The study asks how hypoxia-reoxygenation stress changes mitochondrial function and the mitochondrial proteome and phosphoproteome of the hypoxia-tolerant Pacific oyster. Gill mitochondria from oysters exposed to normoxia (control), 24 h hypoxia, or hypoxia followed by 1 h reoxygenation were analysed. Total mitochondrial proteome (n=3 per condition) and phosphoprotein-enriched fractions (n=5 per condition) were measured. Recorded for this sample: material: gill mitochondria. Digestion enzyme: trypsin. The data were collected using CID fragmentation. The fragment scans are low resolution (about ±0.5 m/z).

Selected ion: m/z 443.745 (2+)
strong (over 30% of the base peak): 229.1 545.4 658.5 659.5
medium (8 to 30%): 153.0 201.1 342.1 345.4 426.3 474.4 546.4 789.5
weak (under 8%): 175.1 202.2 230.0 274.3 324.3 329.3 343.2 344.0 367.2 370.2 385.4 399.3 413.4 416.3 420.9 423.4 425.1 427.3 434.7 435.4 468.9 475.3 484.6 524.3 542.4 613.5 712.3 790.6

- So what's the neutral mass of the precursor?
  885.475 Da, where the mass equals 2 times (m/z − 1.00728).

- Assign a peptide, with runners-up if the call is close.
  PMLAEAVR - very strong, 99%

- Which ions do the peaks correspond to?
  658.5 = y(6) | 545.4 = y(5) | 659.5 = y(6) isotope | 229.1 = b(2) | 201.1 = a(2) | 474.4 = y(4) | 789.5 = y(7) | 345.4 = y(3) | 342.1 = b(3) | 546.4 = y(5) isotope | 175.1 = y(1) | 790.6 = y(7) isotope | 413.4 = b(4) | 475.3 = y(4) isotope | 542.4 = b(5) | 613.5 = b(6) | 274.3 = y(2) | 324.3 = b(3)-H2O | 524.3 = b(5)-H2O

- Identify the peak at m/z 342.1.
  The peak at m/z 342.1 is assigned to b(3), which represents the first 3 residues (PML), charge 1+.

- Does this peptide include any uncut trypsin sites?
  There are none.